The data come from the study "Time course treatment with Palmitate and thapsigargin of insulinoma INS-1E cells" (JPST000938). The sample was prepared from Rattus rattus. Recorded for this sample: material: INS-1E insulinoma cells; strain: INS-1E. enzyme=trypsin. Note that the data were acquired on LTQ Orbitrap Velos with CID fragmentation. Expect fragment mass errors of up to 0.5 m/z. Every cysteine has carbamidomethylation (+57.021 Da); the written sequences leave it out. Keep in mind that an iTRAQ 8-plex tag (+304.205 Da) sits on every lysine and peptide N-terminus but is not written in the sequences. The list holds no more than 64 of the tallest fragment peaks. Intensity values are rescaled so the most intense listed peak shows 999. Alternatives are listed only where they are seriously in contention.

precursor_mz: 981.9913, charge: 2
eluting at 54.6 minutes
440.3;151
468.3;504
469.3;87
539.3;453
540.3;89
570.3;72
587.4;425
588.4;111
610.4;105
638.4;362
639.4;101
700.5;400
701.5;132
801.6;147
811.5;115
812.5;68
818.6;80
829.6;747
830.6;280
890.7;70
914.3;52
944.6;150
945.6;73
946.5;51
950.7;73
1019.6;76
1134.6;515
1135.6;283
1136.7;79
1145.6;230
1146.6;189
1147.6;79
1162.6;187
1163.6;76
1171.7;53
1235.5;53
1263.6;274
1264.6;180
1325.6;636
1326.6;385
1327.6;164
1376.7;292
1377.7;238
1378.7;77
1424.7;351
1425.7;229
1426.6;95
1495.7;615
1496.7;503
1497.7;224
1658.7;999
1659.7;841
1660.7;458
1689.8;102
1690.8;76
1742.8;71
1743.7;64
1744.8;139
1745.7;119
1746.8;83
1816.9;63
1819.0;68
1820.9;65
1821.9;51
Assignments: 587.4: y5, 700.5: y6, 829.6: y7, 944.6: y8, 1162.6: y9, 1325.6: y10, 1424.7: y11, 1495.7: y12, 468.3: b1, 539.3: b2, 638.4: b3, 801.6: b4, 1019.6: b5, 1134.6: b6, 1263.6: b7, 1376.7: b8, 1689.8: b11, 570.3: y5-17, 811.5: y7-18, 1145.6: y9-17, 440.3: a1, 610.4: a3, 469.3: b1 isotope, 540.3: b2 isotope, 588.4: y5 isotope, 639.4: b3 isotope, 701.5: y6 isotope, 830.6: y7 isotope, 945.6: y8 isotope, 1135.6: b6 isotope, 1146.6: y9-17 isotope, 1163.6: y9 isotope, 1264.6: b7 isotope, 1326.6: y10 isotope, 1377.7: b8 isotope, 1425.7: y11 isotope, 1496.7: y12 isotope, 1690.8: b11 isotope
Peptide: YAVYW(diox)DELPSEVR 90%
Molecular formula: C83[13C]7H131N20[15N]O28
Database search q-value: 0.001